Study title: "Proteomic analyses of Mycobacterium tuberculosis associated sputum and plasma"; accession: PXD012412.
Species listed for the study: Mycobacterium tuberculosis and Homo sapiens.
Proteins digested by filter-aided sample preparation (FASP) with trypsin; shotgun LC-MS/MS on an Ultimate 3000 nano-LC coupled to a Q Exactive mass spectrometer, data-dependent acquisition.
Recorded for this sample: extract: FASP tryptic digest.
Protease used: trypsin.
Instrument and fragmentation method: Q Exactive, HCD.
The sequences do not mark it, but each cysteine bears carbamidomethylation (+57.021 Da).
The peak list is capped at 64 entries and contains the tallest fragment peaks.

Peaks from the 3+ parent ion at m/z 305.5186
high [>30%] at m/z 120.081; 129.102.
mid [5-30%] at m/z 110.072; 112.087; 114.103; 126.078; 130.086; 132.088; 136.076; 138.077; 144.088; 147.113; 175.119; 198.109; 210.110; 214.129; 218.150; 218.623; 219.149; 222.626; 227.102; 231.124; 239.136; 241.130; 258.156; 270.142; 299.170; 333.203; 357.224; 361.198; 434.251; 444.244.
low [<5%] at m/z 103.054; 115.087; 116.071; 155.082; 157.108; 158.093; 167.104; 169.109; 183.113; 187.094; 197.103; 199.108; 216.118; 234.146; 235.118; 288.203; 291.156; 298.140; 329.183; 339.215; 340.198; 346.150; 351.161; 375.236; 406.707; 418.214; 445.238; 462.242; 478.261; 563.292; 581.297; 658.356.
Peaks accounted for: 175.119: y1 +R | 288.203: y2 +L | 375.236: y3 +S | 658.356: y6 +PGE | 129.102: b2++ +KK | 157.108: y1-H2O | 158.093: y1-NH3 | 357.224: y3-H2O | 112.087: imm R-NH3
First choice: KKPGESLR
Probability correct: 95%
Mods: none
Molecular formula: C39H71N13O12
Error: -0.6 ppm
Explained intensity: 21%
Protein's organism: Homo sapiens
Precursor neutral mass: 913.534 Da